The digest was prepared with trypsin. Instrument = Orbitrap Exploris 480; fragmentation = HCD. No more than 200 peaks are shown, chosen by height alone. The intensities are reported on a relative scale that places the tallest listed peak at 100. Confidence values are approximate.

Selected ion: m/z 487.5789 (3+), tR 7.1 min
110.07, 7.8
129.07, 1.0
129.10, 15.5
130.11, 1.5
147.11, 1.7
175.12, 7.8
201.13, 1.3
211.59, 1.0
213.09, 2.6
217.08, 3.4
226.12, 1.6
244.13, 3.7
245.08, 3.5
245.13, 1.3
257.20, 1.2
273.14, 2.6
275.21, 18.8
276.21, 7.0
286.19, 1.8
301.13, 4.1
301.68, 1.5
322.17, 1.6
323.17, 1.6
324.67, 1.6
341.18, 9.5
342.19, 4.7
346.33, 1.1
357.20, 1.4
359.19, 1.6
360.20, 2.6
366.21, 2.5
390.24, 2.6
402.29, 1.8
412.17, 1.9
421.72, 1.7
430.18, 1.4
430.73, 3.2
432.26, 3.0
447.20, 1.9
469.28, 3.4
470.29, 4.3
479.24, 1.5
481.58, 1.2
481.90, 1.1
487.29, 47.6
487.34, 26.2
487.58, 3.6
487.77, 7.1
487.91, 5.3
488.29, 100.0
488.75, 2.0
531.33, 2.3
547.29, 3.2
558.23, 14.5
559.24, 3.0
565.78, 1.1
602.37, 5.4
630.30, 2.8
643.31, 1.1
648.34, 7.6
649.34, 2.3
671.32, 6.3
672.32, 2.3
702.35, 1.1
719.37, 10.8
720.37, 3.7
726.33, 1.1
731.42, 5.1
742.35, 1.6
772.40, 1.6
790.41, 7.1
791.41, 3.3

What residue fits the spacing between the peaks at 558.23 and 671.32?
Delta = 113.09; match: leucine or isoleucine (L/I) (residue mass 113.08).

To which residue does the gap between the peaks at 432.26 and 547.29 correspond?
Observed 115.03, residue mass 115.03, matched to aspartate (D).

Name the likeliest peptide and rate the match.
HYEQIAATDKER
Conf.: confident

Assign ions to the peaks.
* 175.12 = y1 +R
* 432.26 = y3 +KE
* 547.29 = y4 +D
* 648.34 = y5 +T
* 324.67 = y5^2
* 719.37 = y6 +A
* 790.41 = y7 +A
* 301.13 = b2 +HY
* 430.18 = b3 +E
* 558.23 = b4 +Q
* 671.32 = b5 +I
* 742.35 = b6 +A
* 702.35 = y6-NH3
* 772.40 = y7-H2O
* 412.17 = b3-H2O
* 273.14 = a2
* 481.58 = parent-H2O^3
* 481.90 = parent-NH3^3
* 487.58 = parent^3
* 217.08 = int. TD
* 244.13 = int. DK
* 110.07 = imm H
* 487.91 = parent^3 M+1
* 559.24 = b4 M+1
* 649.34 = y5 M+1
* 672.32 = b5 M+1
* 791.41 = y7 M+1

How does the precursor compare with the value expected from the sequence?
The theoretical value, m/z 487.5758, yields a relative error of +6.4 ppm.

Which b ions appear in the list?
b2, b3, b4, b5 and b6.